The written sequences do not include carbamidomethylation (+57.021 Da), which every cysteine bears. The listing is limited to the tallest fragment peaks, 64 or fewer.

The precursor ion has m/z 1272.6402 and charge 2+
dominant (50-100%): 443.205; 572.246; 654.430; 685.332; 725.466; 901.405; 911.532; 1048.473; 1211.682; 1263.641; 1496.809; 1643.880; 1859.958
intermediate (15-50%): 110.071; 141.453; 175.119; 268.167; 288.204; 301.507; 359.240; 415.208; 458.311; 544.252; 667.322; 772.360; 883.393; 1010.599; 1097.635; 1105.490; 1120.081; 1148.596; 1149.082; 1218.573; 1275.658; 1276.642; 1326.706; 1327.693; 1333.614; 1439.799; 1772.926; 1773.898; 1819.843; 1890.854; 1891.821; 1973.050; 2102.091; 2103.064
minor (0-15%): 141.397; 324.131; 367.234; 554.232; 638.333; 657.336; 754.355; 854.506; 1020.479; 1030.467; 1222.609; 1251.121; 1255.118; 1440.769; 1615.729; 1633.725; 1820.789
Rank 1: TFGHELSEFGLDNSVGEAPVVAIR
Chance of being right: 99%
PTMs: none
Mass error: +0.1 ppm
Intensity explained: 86%
Bond coverage: 21 of 23
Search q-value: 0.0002
Taxon: Gallus gallus
Order taken from the database: T1-F2, P19-V20
Fragment assignments:
1496.809 → y(15)
572.246 → b(5)
685.332 → b(6)
911.532 → y(9)
654.430 → y(6)
1643.880 → y(16)
1211.682 → y(12)
725.466 → y(7)
1859.958 → y(18)
1263.641 → p-H2O++
901.405 → b(8)
1048.473 → b(9)
443.205 → b(4)
1326.706 → y(13)
175.119 → y(1)
359.240 → y(3)
1973.050 → y(19)
772.360 → b(7)
1772.926 → y(17)
1333.614 → b(12)
1148.596 → y(22)++
415.208 → a(4)
1120.081 → y(21)++
883.393 → b(8)-H2O
1097.635 → y(11)
1105.490 → b(10)
1439.799 → y(14)
1218.573 → b(11)
2102.091 → y(20)
458.311 → y(4)
1010.599 → y(10)
268.167 → internal APV
1890.854 → b(18)
110.071 → immonium H
1819.843 → b(17)
544.252 → a(5)
667.322 → b(6)-H2O
288.204 → y(2)
324.131 → internal GHE
1020.479 → a(9)
367.234 → internal APVV
754.355 → b(7)-H2O
1030.467 → b(9)-H2O
1615.729 → b(15)-H2O
657.336 → a(6)
554.232 → b(5)-H2O
854.506 → y(8)

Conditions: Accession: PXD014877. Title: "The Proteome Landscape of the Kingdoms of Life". Sample conditions: organism: Gallus gallus; fraction: high-pH fraction 7. Proteins were subjected to digestion with trypsin. How were the spectra acquired? On Q Exactive, using HCD.